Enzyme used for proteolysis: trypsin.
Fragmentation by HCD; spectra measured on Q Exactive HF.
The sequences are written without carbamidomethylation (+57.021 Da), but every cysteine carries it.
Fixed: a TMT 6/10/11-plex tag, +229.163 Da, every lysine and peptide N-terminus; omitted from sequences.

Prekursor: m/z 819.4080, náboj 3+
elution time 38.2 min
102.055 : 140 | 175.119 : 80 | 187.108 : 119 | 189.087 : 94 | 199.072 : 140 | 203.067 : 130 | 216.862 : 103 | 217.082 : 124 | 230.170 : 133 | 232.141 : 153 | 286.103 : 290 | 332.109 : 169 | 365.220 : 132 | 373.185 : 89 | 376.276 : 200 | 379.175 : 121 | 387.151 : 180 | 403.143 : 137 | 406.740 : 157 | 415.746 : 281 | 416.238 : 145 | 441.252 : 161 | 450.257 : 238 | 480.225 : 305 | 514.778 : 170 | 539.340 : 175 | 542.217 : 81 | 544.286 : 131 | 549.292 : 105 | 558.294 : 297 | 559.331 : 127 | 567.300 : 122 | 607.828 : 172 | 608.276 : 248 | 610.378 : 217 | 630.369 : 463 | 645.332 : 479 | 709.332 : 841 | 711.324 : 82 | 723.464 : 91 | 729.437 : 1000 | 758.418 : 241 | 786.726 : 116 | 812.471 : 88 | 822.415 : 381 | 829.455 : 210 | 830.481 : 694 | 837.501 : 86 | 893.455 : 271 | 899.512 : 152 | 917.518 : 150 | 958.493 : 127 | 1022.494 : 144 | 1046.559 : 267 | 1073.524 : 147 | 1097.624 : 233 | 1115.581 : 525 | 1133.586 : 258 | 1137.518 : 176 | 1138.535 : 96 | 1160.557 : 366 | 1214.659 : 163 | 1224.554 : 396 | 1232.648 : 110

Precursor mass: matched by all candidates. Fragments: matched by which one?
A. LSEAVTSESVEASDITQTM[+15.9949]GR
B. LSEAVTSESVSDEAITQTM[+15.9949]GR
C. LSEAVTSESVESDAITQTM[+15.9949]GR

B - LSEAVTSESVSDEAITQTM[+15.9949]GR.

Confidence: 0.99
Peaks accounted for:
- y1+, 175.119
- y2+, 232.141
- y3+, 379.175
- y4+, 480.225
- y5+, 608.276
- y6+, 709.332
- y7+, 822.415
- y8+, 893.455
- y9+, 1022.494
- y10+, 1137.518
- y11+, 1224.554
- b3+, 559.331
- b4+, 630.369
- b5+, 729.437
- b6+, 830.481
- b7+, 917.518
- b8+, 1046.559
- b9+, 1133.586
- b10+, 1232.648
- y5-CH4SO+, 544.286
- y6-CH4SO+, 645.332
- y7-CH4SO+, 758.418
- y8-CH4SO+, 829.455
- y9-CH4SO+, 958.493
- y10-CH4SO+, 1073.524
- y11-CH4SO+, 1160.557
- b6-H2O+, 812.471
- b7-H2O+, 899.512
- b9-H2O+, 1115.581
- b10-H2O+, 1214.659
- internal SV, 187.108
- internal TS, 189.087
- internal SE-H2O, 199.072
- internal SD, 203.067
- internal SE, 217.082
- internal SDE, 332.109
- immonium E, 102.055
- tag ion, 230.170